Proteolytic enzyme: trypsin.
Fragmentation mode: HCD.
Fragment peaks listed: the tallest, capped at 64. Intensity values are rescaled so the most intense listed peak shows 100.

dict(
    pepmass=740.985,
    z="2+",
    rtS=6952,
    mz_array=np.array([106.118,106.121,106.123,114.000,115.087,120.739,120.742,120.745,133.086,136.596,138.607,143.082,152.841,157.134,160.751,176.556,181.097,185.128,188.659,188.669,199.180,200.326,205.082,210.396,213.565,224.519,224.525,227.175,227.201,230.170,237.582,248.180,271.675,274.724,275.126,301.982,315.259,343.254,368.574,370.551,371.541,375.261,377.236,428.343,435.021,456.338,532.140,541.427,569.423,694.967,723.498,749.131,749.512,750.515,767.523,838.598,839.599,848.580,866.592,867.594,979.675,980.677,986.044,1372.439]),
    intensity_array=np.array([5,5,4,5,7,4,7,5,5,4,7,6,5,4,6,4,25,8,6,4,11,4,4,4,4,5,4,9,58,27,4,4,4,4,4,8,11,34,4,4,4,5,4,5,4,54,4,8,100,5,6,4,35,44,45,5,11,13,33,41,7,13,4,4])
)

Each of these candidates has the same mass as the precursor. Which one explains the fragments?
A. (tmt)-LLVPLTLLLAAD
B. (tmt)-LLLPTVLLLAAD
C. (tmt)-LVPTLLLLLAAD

(tmt)-LLLPTVLLLAAD, listed as B. b and y ions with a match: 5 for A, 7 for B and 4 for C.

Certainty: 0.90
Assignments: b3 569.42, b2 456.34, b5 767.52, b5-H2O 749.51, b1 343.25, b6 866.59, cleaved tag 230.17, b6-H2O 848.58, a1 315.26, internal-LL-CO 199.18, internal-LL 227.18, a3 541.43, internal-LA 185.13, internal-AA-CO 115.09, b7 979.68, internal-AA 143.08, a6 838.60, a2 428.34, internal-LA-CO 157.13, y2 205.08